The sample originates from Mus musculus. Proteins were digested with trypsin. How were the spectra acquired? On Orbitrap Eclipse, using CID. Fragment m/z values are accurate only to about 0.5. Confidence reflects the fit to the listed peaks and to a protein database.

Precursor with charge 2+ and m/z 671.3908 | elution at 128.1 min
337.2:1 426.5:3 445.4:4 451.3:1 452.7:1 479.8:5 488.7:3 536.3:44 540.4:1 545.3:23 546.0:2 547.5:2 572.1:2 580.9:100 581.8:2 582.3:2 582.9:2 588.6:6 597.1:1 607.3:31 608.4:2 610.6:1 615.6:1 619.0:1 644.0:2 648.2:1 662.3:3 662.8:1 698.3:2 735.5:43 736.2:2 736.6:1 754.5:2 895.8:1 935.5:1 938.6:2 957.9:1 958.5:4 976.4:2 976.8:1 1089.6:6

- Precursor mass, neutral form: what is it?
  1340.767 Da, from (m/z − 1.00728) × 2.

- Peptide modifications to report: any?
  Yes, the peptide is modified: a TMTpro tag on the N-terminus.

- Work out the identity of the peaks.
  [(607.3, "y6"), (754.5, "y7 +F"), (588.6, "b3 +[TMTpro]-VIA"), (735.5, "b4 +F"), (1089.6, "b8"), (958.5, "b7-H2O"), (662.3, "precursor-H2O++"), (608.4, "y6 isotope")]

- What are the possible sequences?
  * [TMTpro]-VIAFPGSLAY (99%)

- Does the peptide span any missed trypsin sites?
  No site was missed.

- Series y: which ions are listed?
  y6 and y7.

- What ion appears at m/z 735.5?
  The signal at m/z 735.5 is annotated b4: the first 4 residues (VIAF), charge 1+.